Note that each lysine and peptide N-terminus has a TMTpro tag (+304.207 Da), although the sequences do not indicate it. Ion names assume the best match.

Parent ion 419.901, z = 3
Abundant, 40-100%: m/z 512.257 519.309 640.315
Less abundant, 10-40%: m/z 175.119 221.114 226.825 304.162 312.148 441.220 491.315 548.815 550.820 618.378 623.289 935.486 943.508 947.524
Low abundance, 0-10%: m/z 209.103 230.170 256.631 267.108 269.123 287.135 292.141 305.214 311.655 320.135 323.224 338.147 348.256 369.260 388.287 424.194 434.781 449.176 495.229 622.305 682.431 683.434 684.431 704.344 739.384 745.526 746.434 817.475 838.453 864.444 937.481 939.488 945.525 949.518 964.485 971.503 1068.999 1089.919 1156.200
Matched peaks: 175.119 y1, 304.162 y2, 441.220 y3, 221.114 y3 2+, 512.257 y4, 256.631 y4 2+, 640.315 y5, 739.384 y6, 838.453 y7, 519.309 b2, 618.378 b3, 746.434 b4, 817.475 b5, 287.135 y2-NH3, 424.194 y3-NH3, 495.229 y4-NH3, 622.305 y5-H2O, 623.289 y5-NH3, 311.655 y5-H2O 2+, 312.148 y5-NH3 2+, 491.315 a2, 209.103 internal-AH, 267.108 internal-HE, 320.135 internal-AHE-H2O, 338.147 internal-AHE, 305.214 whole tag
Call: DVVQAHER
Certainty: secure
Chemical formula: C47[13C]7H89N15[15N]2O17; Calculated monoisotopic mass: 1256.6798 Da; Intensity explained: 67%; Backbone bonds with an ion: 7 of 7

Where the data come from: Proteins were proteolysed with trypsin. Acquisition instrument: Orbitrap Fusion Lumos.